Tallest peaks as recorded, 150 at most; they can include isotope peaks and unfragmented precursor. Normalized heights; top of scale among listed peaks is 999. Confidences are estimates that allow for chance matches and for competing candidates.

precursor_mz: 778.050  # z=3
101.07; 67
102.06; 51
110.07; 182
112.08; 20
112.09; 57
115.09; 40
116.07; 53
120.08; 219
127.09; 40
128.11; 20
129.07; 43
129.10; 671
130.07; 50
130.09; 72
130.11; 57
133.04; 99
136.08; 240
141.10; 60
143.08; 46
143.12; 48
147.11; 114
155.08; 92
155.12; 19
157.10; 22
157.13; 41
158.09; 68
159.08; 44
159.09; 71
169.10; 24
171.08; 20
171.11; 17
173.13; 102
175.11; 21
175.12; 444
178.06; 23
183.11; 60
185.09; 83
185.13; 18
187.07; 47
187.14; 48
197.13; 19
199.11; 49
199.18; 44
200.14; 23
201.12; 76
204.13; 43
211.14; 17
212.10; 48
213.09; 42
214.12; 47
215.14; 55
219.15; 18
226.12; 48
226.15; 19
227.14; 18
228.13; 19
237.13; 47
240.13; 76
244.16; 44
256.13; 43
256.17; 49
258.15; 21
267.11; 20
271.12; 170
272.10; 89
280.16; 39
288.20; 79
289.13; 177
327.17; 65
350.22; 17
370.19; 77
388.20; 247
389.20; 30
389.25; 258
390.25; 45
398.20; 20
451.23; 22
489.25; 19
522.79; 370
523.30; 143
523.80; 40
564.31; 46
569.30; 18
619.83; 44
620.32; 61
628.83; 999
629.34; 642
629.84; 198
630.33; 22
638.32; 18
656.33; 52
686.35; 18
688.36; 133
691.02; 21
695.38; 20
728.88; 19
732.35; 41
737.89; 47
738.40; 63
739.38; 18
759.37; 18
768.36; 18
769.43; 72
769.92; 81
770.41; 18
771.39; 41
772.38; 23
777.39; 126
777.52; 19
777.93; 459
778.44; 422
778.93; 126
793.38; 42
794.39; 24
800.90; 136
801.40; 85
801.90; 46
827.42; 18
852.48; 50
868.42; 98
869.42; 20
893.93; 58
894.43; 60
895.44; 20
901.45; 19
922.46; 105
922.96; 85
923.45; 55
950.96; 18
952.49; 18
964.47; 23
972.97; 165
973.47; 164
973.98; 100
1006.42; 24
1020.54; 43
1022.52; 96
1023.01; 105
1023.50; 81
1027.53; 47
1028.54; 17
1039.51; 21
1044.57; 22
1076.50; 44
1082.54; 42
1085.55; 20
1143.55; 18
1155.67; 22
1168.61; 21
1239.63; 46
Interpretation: C(cam)KVTGWGATDPDSLRPSDTLR [99%]
Molecular formula: C98H158N30O34S | Share of listed intensity explained: 54% | Protein match: Granzyme K (GZMK, P49863) | Position in protein: 149-169
Peak labels: 175.12: y(1), 288.20: y(2), 389.25: y(3), 688.36: y(6), 1044.57: y(9), 522.79: y(9)²⁺, 628.83: y(11)²⁺, 686.35: y(12)²⁺, 800.90: y(15)²⁺, 922.46: y(17)²⁺, 972.97: y(18)²⁺, 1022.52: y(19)²⁺, 289.13: b(2), 388.20: b(3), 489.25: b(4), 732.35: b(6), 158.09: y(1)-NH3, 1239.63: y(11)-NH3, 619.83: y(11)-H2O²⁺, 620.32: y(11)-NH3²⁺, 964.47: y(18)-NH3²⁺, 271.12: b(2)-H2O, 272.10: b(2)-NH3, 370.19: b(3)-H2O, 133.04: a(1), 101.07: int. GA-CO, 129.07: int. GA, 157.10: int. PS-CO, 159.08: int. TG, 173.13: int. VT-CO, 183.11: int. VT-H2O, 185.09: int. PS, 187.14: int. TL-CO, 197.13: int. TL-H2O, 201.12: int. VT, 213.09: int. DP, 215.14: int. TL, 240.13: int. VTG-H2O, 258.15: int. VTG, 569.30: int. PDSLR, 112.09: imm(R-NH3), 159.09: imm(W), 389.20: b(3) isotope, 390.25: y(3) isotope, 523.30: y(9)²⁺ isotope, 523.80: y(9)²⁺ 2nd isotope, 629.34: y(11)²⁺ isotope, 629.84: y(11)²⁺ 2nd isotope, 801.40: y(15)²⁺ isotope, 801.90: y(15)²⁺ 2nd isotope, 922.96: y(17)²⁺ isotope, 973.47: y(18)²⁺ isotope, 973.98: y(18)²⁺ 2nd isotope, 1023.01: y(19)²⁺ isotope

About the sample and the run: Sample source (organism): Homo sapiens. Sample details: material: peripheral blood mononuclear cells; treatment: inflammatory stimulation plus dexamethasone; extract: nuclear proteins; method: Q Exactive LC-MS/MS. Digest: trypsin. Note that fragmentation was by HCD.